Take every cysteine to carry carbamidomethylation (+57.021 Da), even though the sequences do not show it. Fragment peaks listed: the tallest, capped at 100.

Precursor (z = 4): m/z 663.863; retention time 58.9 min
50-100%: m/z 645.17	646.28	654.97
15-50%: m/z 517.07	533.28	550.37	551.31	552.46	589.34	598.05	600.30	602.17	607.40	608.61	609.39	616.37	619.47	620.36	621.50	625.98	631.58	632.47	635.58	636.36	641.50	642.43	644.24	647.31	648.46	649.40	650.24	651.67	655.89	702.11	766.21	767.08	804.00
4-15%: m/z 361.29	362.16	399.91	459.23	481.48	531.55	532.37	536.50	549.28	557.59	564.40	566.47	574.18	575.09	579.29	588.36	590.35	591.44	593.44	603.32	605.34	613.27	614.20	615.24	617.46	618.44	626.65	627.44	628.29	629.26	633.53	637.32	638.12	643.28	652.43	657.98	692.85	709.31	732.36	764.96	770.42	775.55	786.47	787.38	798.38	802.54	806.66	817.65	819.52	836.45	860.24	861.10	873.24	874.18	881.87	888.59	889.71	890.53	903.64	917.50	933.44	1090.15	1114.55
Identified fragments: 361.29 y3, 552.46 b10++ or y10++, 702.11 b13++, 732.36 y6, 775.55 y14++ or b14++, 798.38 b7, 804.00 b15++, 819.52 y7, 917.50 b17++, 933.44 y8, 1090.15 b20++
Peptide call: LHHLALIYAALVSFGLNSEELDVK 0.99
Modifications: none; Formula: C123H194N30O35; Explained intensity: 12%; Bonds covered: 8 of 23; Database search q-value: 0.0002

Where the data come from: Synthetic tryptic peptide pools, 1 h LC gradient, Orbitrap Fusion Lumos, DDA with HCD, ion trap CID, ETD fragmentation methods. For these spectra the fragmentation method was CID. Fragment tolerance: 0.5 m/z. The sample consists of synthetic peptides.